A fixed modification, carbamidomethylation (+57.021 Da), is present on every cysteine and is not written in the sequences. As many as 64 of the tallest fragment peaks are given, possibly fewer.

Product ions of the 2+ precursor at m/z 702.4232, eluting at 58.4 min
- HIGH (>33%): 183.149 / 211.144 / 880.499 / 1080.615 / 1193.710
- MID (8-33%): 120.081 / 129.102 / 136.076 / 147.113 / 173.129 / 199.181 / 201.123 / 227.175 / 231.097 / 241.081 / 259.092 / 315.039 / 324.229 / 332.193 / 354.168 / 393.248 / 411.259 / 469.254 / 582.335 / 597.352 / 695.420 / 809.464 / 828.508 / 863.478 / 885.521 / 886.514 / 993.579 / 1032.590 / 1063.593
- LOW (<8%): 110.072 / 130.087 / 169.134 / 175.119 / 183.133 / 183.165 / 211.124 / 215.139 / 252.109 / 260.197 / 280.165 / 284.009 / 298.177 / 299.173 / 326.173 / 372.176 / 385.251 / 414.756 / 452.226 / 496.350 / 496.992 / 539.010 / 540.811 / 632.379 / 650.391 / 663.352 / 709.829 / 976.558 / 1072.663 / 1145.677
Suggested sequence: PLISLANILHNAK
Estimated confidence: very high
PTMs: none; Calculated mass: 1402.8296 Da; Species: Homo sapiens; Measured neutral mass: 1402.832 Da; Stretches of unproven order: P1-L2, N11-A12
Peak identities: {"Imm-H": 110.072, "y(1)-H2O": 129.102, "y(1)-NH3": 130.087, "y(1)": 147.113, "a(2)": 183.149, "int LI-CO": 199.181, "y(2)-NH3": 201.123, "b(2)": 211.144, "int LI": 227.175, "int HN": 252.109, "int LAN": 299.173, "b(3)": 324.229, "y(3)": 332.193, "b(4)-H2O": 393.248, "b(4)": 411.259, "y(4)-NH3": 452.226, "y(4)": 469.254, "y(10)^2": 540.811, "y(5)": 582.335, "y(11)^2": 597.352, "y(6)": 695.420, "y(7)": 809.464, "y(8)-NH3": 863.478, "y(8)": 880.499, "y(9)-NH3": 976.558, "y(9)": 993.579, "y(10)-NH3": 1063.593, "y(10)": 1080.615, "y(11)": 1193.710}

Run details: Organism: Homo sapiens. Fragmentation mode: HCD.